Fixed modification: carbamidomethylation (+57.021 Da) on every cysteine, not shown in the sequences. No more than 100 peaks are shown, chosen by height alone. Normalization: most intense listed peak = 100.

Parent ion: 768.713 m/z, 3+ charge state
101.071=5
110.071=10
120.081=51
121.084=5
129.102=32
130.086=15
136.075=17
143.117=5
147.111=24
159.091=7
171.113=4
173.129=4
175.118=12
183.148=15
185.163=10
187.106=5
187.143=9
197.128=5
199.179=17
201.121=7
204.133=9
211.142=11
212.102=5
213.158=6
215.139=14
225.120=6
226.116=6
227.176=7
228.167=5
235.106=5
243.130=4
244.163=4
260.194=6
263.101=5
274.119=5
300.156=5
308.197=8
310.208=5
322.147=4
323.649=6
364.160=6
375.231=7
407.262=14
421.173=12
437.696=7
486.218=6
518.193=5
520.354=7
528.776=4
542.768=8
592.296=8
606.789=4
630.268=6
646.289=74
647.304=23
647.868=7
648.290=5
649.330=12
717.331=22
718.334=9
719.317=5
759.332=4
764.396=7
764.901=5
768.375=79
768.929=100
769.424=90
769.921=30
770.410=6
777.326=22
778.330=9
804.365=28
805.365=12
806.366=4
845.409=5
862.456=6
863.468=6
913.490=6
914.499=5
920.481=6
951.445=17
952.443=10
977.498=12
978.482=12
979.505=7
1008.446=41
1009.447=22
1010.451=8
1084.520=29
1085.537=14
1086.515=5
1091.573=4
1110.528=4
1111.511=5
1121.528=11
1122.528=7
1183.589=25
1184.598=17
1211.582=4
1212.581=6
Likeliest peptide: FKDGDDVPPLVIGFSAPQGCGK
Confidence in the match: very high, 99%
PTMs: only the fixed ones; Formula: C103H158N26O32S; Backbone bonds with an ion: 12 of 21; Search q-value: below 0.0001; Order not shown by the fragments: F1-V7, G13-F14, P17-G19
Marked peaks: [(147.111, "y1"), (204.133, "y2"), (364.160, "y3"), (646.289, "y6"), (323.649, "y6^2"), (717.331, "y7"), (804.365, "y8"), (1008.446, "y10"), (1121.528, "y11"), (764.396, "y15^2"), (777.326, "b7"), (437.696, "b8^2"), (486.218, "b9^2"), (1084.520, "b10"), (542.768, "b10^2"), (1183.589, "b11"), (592.296, "b11^2"), (129.102, "y1-H2O"), (130.086, "y1-NH3"), (187.106, "y2-NH3"), (759.332, "b7-H2O"), (143.117, "int. IG-CO"), (171.113, "int. IG"), (183.148, "int. PL-CO"), (185.163, "int. LV-CO"), (197.128, "int. VP"), (211.142, "int. PL"), (213.158, "int. LV"), (226.116, "int. PQ"), (235.106, "int. FS"), (308.197, "int. PPL"), (310.208, "int. PLV"), (407.262, "int. VPPL"), (101.071, "immonium Q"), (120.081, "immonium F"), (121.084, "immonium F isotope"), (718.334, "y7 isotope"), (764.901, "y15^2 isotope"), (778.330, "b7 isotope"), (805.365, "y8 isotope"), (806.366, "y8 2nd isotope"), (1009.447, "y10 isotope"), (1010.451, "y10 2nd isotope"), (1122.528, "y11 isotope"), (1184.598, "b11 isotope")]

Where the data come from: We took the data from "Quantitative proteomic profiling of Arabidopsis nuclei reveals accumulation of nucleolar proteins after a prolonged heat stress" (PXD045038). Sample organism: Arabidopsis thaliana. The study asks how heat stress changes the nuclear proteome of Arabidopsis seedlings. Nuclei were isolated from 15-day-old Col-0 seedlings at 22 °C, after 37 °C for 4 h or 24 h, and after 24 h recovery at 22 °C, with three biological replicates each, and analysed by label-free quantification. Conditions of this sample: strain: Col-0; material: seedling nuclei; time: 15-day-old seedlings; medium: MS medium with 1% sucrose; extract: nuclear protein extract. Proteins were digested with trypsin. The instrument in this experiment was Q Exactive Plus.